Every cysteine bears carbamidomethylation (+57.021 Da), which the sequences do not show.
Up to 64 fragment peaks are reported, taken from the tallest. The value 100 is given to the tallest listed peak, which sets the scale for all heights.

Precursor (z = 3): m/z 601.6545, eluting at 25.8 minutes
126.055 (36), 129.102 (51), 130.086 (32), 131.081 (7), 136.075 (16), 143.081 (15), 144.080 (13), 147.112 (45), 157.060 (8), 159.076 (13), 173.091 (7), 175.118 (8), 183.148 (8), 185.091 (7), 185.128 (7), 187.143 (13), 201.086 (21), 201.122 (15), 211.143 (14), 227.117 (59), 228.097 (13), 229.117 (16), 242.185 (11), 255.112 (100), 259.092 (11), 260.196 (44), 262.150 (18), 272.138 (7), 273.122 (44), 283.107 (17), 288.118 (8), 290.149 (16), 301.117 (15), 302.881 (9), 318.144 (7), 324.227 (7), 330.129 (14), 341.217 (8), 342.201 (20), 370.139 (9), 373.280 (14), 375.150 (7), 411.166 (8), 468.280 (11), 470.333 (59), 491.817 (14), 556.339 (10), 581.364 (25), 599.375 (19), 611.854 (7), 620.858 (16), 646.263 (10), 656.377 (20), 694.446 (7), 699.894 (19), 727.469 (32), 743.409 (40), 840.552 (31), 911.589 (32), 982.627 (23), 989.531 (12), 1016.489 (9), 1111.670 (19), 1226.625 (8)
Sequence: [+42.0106]-QFSSAEEAALKEPIIK (confidence 80%)
Neutral mass: 1801.942 Da
Identified fragments:
- 147.11: y1
- 260.20: y2
- 373.28: y3
- 187.14: y3^2+
- 470.33: y4
- 599.38: y5
- 727.47: y6
- 840.55: y7
- 911.59: y8
- 982.63: y9
- 491.82: y9^2+
- 1111.67: y10
- 556.34: y10^2+
- 620.86: y11^2+
- 656.38: y12^2+
- 699.89: y13^2+
- 743.41: y14^2+
- 318.14: b2
- 129.10: y1-H2O
- 130.09: y1-NH3
- 242.19: y2-H2O
- 581.36: y5-H2O
- 611.85: y11-H2O^2+
- 301.12: b2-NH3
- 143.08: a1
- 290.15: a2
- 131.08: SA-CO internal
- 159.08: SA internal
- 173.09: AE-CO internal
- 183.15: PI-CO internal
- 185.13: AL internal
- 201.09: AE internal
- 211.14: PI internal
- 259.09: EE internal
- 288.12: SAE internal
- 324.23: PII internal
- 330.13: AEE internal
- 375.15: SSAE internal
- 468.28: LKEP internal

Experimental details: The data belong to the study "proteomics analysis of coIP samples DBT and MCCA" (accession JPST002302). The sample under study is from Mus musculus. Experimental condition: genotype: wild type; treatment: anti-MCCA antibody pull-down. Proteins were digested with trypsin. How were the spectra acquired? On Q Exactive, using HCD.